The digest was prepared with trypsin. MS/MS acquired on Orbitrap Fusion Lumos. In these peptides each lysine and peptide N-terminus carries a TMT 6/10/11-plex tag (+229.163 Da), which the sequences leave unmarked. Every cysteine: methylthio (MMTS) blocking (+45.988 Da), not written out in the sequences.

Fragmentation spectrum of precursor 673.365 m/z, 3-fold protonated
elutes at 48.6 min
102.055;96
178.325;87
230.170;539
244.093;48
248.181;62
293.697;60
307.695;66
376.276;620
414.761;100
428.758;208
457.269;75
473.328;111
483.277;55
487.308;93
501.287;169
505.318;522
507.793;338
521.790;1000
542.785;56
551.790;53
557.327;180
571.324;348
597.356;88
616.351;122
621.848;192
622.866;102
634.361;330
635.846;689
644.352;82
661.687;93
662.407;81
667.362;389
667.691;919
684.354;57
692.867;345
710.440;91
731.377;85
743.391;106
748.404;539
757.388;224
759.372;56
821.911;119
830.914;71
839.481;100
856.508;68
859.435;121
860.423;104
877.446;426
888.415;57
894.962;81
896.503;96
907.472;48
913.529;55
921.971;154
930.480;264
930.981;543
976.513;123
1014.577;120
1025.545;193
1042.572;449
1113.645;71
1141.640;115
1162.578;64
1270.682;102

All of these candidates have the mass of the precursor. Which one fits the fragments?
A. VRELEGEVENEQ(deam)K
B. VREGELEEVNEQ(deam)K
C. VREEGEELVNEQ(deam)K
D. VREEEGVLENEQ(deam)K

Pick A, VRELEGEVENEQ(deam)K.

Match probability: 0.99
Fragment matches:
  376.276 y1
  505.318 y2
  634.361 y3
  748.404 y4
  877.446 y5
  976.513 y6
  1162.578 y8
  307.695 b3(2+)
  856.508 b5
  428.758 b5(2+)
  913.529 b6
  457.269 b6(2+)
  1042.572 b7
  521.790 b7(2+)
  1141.640 b8
  571.324 b8(2+)
  1270.682 b9
  635.846 b9(2+)
  692.867 b10(2+)
  757.388 b11(2+)
  821.911 b12(2+)
  487.308 y2-H2O
  616.351 y3-H2O
  731.377 y4-NH3
  859.435 y5-H2O
  860.423 y5-NH3
  597.356 b3-NH3
  710.440 b4-NH3
  839.481 b5-NH3
  896.503 b6-NH3
  1025.545 b7-NH3
  684.354 b10-NH3(2+)
  1014.577 a7
  1113.645 a8
  667.362 parent-H2O(3+)
  667.691 parent-NH3(3+)
  244.093 int. EN
  102.055 imm(E)
  230.170 whole tag